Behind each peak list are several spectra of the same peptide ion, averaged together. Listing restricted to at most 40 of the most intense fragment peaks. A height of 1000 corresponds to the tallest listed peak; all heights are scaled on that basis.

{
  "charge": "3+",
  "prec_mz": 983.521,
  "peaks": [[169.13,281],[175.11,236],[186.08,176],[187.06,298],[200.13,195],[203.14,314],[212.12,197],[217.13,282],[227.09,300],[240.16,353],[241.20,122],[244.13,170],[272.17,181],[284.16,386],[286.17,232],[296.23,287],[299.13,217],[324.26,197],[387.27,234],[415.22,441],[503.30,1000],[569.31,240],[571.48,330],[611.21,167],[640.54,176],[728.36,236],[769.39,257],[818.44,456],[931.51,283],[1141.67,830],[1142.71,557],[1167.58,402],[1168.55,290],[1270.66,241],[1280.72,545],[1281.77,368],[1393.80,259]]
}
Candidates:
1. MVLAASGVDHDALISVVEPLLSDLPC(cam)VK [probable]
Modifications: carbamidomethylation on C26
Formula: C130H218N32O41S2
Cleavages seen: 9 of 27
Order taken from the database: M1-A4, A5-A12, S15-V17, P19-L20, S22-L24, P25-K28
Peak annotations: a2 203.14; a4 387.27; b4 415.22; y4 503.30; y10++ 571.48; y14-H2O++ 769.39; y7 818.44; y8 931.51; y10 1141.67; y10 13C 1142.71; b12 1167.58; b12 13C 1168.55; y11 1270.66; b13 1280.72; b13 13C 1281.77; b14 1393.80

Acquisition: The sample comes from Zea mays. Tandem mass spectra were obtained by HCD. Fragment masses are of low resolution, good to about 0.5 m/z.